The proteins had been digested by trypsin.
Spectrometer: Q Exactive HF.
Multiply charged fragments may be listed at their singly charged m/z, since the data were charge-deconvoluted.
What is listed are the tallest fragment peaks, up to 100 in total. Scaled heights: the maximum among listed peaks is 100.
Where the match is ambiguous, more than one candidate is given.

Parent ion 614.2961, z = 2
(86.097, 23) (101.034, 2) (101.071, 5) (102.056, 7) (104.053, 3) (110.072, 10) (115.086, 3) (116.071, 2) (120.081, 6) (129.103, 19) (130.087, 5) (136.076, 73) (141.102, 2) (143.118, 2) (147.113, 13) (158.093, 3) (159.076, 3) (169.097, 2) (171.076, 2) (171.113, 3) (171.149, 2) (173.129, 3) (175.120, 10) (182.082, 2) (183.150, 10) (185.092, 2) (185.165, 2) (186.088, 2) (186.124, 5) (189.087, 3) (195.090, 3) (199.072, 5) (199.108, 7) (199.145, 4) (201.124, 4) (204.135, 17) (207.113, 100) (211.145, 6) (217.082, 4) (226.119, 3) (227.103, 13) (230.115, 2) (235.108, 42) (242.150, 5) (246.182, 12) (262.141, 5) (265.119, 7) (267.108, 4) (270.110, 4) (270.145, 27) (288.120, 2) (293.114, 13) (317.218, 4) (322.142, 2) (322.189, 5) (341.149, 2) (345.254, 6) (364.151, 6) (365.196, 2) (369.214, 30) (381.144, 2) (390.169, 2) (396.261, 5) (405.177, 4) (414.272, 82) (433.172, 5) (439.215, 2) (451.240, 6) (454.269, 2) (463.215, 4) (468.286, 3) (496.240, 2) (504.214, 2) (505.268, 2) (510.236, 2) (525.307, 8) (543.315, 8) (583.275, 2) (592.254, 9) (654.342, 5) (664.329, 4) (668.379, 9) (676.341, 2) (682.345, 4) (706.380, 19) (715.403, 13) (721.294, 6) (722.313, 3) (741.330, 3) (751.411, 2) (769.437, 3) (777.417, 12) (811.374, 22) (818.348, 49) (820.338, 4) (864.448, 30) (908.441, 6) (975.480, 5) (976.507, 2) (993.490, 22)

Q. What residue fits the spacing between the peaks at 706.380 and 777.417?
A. The step is 71.037; alanine (A) has residue mass 71.037 and matches it.

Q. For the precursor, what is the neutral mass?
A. With 1.00728 as the proton mass, (m/z − 1.00728) × 2 = 1226.578 Da.

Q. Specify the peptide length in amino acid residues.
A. Its length is 11 residues.

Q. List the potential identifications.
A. {"AYESAYEPLGK": "99%"}

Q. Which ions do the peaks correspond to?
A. 86.097: immonium L/I, 102.056: immonium E, 129.103: y1-H2O+, 130.087: y1-NH3+, 136.076: immonium Y, 143.118: int LG-CO, 147.113: y1+, 159.076: int SA, 171.113: int LG, 183.150: int PL-CO, 186.124: y2-H2O+, 189.087: int ES-CO, 199.072: int ES-H2O, 199.108: int EP-CO, 204.135: y2+, 207.113: a2+, 211.145: int PL, 217.082: int ES, 227.103: int EP, 235.108: b2+, 265.119: int YE-CO, 270.110: int ESA-H2O, 288.120: int ESA, 293.114: int YE, 317.218: y3+, 322.142: int SAY, 364.151: b3+, 390.169: int YEP, 396.261: y4-H2O+, 414.272: y4+, 433.172: b4-H2O+, 504.214: b5-H2O+, 525.307: y5-H2O+, 543.315: y5+, 706.380: y6+, 777.417: y7+, 864.448: y8+, 975.480: y9-H2O+, 993.490: y9+

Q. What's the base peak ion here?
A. Assignment for m/z 207.113: a2+, i.e. the first 2 residues (AY), charge 1+, minus CO.

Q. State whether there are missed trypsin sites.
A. Zero.

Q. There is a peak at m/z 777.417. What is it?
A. For m/z 777.417, the assignment is y7+: the last 7 residues (AYEPLGK), charge 1+.